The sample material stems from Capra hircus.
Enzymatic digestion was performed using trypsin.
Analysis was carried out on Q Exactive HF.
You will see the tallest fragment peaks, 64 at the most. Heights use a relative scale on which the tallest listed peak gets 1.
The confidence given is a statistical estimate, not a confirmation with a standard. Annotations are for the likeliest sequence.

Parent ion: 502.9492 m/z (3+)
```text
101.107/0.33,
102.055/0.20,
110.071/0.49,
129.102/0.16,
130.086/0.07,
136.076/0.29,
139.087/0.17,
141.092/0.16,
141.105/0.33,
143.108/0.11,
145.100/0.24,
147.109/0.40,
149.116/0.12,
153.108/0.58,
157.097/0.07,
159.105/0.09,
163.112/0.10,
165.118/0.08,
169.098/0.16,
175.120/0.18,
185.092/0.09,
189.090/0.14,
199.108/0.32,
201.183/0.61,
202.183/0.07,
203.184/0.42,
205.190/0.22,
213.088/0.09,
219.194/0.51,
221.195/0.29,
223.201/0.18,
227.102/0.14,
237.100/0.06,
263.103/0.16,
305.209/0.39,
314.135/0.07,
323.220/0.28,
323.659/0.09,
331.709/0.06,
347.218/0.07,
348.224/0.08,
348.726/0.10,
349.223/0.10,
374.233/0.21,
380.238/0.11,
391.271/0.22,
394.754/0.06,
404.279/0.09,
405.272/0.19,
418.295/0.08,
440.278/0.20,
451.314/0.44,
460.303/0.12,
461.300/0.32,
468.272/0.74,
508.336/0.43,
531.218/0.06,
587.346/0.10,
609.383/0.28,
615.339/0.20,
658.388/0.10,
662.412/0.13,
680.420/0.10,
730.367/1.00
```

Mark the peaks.
136.08 = imm Y, 305.21 = intact tag, 331.71 = y4-H2O++, 380.24 = y5-H2O++, 440.28 = a1, 451.31 = y1, 468.27 = b1, 508.34 = y2, 587.35 = a2, 609.38 = y3, 615.34 = b2, 662.41 = y4-H2O, 680.42 = y4, 730.37 = b3

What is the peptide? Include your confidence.
[+304.2054]-YFDPATGK[+304.2054], high, 99%

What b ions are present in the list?
b1, b2 and b3.

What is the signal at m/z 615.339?
m/z 615.339, ion b2, the first 2 residues (YF), charge 1+.

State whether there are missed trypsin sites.
No site was missed.

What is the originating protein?
Elongation factor 2 (EEF2, A0A452EIR1), residues 265 to 272 (shared; other genes: 1).